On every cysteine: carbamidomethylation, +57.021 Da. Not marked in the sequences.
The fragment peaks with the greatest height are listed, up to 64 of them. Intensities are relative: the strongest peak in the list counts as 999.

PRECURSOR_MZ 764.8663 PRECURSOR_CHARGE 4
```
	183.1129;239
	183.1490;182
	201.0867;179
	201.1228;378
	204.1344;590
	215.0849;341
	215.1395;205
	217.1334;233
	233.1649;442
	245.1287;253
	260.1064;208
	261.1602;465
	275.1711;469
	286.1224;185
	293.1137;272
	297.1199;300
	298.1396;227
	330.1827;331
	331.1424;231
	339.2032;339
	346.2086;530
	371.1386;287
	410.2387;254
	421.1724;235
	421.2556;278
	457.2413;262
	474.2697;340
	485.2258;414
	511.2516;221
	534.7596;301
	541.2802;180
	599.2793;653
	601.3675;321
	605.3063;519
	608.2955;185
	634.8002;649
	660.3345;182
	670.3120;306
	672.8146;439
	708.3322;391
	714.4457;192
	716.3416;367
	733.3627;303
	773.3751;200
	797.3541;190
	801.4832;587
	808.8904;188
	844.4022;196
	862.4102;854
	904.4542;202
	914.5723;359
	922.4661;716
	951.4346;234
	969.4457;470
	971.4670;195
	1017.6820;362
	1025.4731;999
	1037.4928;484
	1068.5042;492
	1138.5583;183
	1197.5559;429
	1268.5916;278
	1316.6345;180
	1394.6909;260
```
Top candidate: ISFPAEFHSQTAVEAAMTLYEQMQAAGK (prob. 0.90)
Formula: C135H206N34O43S2 | Calculated monoisotopic mass: 3055.4419 Da | Explained intensity: 37% | Bonds covered: 11 of 27 | Measured neutral mass: 3055.436 Da | Order not shown by the fragments: I1-S2, F3-A12, V13-T18, G27-K28
Fragment matches: y_9 1025.4731, y_8 862.4102, y_2 204.1344, y_4 346.2086, y_6 605.3063, y_3 275.1711, y_22-H2O^2 1197.5559, b_2 201.1228, y_7-NH3 716.3416, y_5 474.2697, b_3-H2O 330.1827, y_7 733.3627, y_5-NH3 457.2413, b_2-H2O 183.1129, int YEQ 421.1724, b_18-NH3^2 951.4346, int MQA 331.1424, int PAE 298.1396, y_8-H2O 844.4022, y_10 1138.5583, b_12 1316.6345

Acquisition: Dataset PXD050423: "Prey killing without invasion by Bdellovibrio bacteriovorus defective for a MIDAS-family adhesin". Experimental condition: organism: Escherichia coli prey with Bdellovibrio bacteriovorus predator; strain: B. bacteriovorus HD100 Δbd0875 on E. coli S17-1; material: empty bdelloplasts enriched by Percoll gradient; genotype: predator deletion of bd0875 (MIDAS adhesin). Digestion: trypsin. Spectra were acquired by HCD fragmentation; the instrument was Q Exactive.